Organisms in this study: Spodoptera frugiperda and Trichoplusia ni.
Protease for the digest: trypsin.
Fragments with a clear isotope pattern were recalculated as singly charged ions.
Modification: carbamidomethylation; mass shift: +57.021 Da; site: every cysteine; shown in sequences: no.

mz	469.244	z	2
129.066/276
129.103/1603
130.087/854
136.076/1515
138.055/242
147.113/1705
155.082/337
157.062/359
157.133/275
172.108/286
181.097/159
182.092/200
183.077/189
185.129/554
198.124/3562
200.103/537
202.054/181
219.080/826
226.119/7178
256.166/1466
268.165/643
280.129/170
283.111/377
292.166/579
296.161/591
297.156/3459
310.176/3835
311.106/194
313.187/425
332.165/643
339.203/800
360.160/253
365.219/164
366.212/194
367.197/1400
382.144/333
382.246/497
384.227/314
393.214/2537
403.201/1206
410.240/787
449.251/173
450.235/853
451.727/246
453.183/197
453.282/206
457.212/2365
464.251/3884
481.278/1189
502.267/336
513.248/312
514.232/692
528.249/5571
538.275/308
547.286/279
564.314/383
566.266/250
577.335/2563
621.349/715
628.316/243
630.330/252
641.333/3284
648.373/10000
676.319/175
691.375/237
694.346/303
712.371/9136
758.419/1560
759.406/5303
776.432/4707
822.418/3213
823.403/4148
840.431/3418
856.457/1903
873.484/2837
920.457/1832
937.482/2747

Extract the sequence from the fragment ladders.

The precursor sits at m/z 469.244 with charge 2+, so the neutral mass is 936.473 Da.

Reading the y ions from the C-terminus, with water plus a proton (19.018) as the start:
y1 147.113: +128.095 = K
y2 310.176: +163.063 = Y
y3 457.212: +147.036 = M(+15.99)
y4 528.249: +71.037 = A
y5 641.333: +113.084 = L/I
y6 712.371: +71.038 = A
y7 840.431: +128.060 = Q
Beyond the last y ion, up to the whole peptide (MH+): 97.05 = P

b series, N-terminal residue first, counted from a proton (1.007):
b2 226.119: +225.112 = possibly P + Q
b3 297.156: +71.037 = A
b4 410.240: +113.084 = L/I
b5 481.278: +71.038 = A
b6 628.316: +147.038 = M(+15.99)
Delta mass, final b ion to full peptide (MH+ minus water): 291.15 = possibly K + Y

Peptide matched to the spectrum: PQAIAM(+15.99)YK, computed mass 936.474 Da. The ladders do not distinguish L from I.

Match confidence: near certain, 99%
Ions assigned: [(129.103, "y1-H2O"), (130.087, "y1-NH3"), (136.076, "Imm-Y"), (147.113, "y1"), (157.133, "internal AI-CO"), (172.108, "internal QA-CO"), (185.129, "internal AI"), (198.124, "a2"), (200.103, "internal QA"), (219.080, "internal AM(+15.99)"), (226.119, "b2"), (256.166, "internal AIA"), (280.129, "b3-NH3"), (283.111, "internal M(+15.99)Y-CO"), (292.166, "y2-H2O"), (297.156, "b3"), (310.176, "y2"), (311.106, "internal M(+15.99)Y"), (313.187, "internal QAI"), (332.165, "internal IAM(+15.99)"), (382.144, "internal AM(+15.99)Y"), (382.246, "a4"), (384.227, "internal QAIA"), (393.214, "b4-NH3"), (403.201, "internal AIAM(+15.99)"), (410.240, "b4"), (453.282, "a5"), (457.212, "y3"), (464.251, "b5-NH3"), (481.278, "b5"), (528.249, "y4"), (564.314, "b6-CH4SO"), (577.335, "y5-CH4SO"), (628.316, "b6"), (641.333, "y5"), (648.373, "y6-CH4SO"), (712.371, "y6"), (776.432, "y7-CH4SO"), (823.403, "y7-NH3"), (840.431, "y7"), (937.482, "p")]